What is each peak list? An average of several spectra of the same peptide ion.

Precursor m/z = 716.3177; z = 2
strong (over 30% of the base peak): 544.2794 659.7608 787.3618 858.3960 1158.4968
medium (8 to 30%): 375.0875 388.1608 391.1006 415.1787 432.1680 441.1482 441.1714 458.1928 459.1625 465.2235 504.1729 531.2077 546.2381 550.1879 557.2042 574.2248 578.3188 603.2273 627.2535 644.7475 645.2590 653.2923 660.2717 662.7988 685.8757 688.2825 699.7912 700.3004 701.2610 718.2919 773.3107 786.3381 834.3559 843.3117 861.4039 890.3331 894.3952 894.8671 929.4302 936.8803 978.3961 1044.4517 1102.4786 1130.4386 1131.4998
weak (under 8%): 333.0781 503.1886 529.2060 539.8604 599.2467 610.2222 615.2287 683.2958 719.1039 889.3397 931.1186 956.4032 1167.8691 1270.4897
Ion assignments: 544.28 y5, 787.36 y8, 858.40 y9, 929.43 y10, 465.22 y10 2+, 1044.45 y11, 1158.50 y13, 659.76 y14 2+, 388.16 b4, 503.19 b5, 574.22 b6, 645.26 b7, 773.31 b9, 627.25 b7-H2O, 660.27 y14 2+ isotope
Sequences that fit: {"LC(cam)GGDAAAGDSPGQR": 0.99}
Intensity explained: 44%

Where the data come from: Taxonomy: Zea mays. Fragmentation technique: CID.